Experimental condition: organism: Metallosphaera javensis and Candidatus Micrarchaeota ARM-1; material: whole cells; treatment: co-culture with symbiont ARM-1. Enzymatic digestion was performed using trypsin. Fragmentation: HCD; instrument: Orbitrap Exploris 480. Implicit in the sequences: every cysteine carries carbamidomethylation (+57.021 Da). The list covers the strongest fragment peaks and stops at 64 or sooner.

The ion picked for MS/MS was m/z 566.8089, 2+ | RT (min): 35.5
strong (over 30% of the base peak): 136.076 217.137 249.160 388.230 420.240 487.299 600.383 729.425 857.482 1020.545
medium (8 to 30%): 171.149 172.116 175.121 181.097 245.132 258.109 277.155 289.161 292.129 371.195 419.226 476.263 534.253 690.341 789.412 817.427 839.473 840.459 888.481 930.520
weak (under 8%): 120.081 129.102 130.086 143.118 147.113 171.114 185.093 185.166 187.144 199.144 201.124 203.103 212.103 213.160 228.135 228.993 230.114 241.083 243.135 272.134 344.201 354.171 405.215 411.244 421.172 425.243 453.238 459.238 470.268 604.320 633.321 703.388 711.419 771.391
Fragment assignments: 129.102 y(1)-H2O, 130.086 y(1)-NH3, 147.113 y(1), 217.137 a(2), 245.132 b(2), 344.201 b(3), 419.226 y(5), 534.253 y(6), 633.321 y(7), 690.341 y(8), 789.412 y(9), 888.481 y(10)
Best candidate: MIVVGVDGGGTK
How sure: 90%
PTMs: none | Molecular formula: C48H85N13O16S | Monoisotopic mass: 1131.5958 Da | Share of listed intensity explained: 18% | Cleavages seen: 7 of 11 | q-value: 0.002 | Observed mass: 1131.603 Da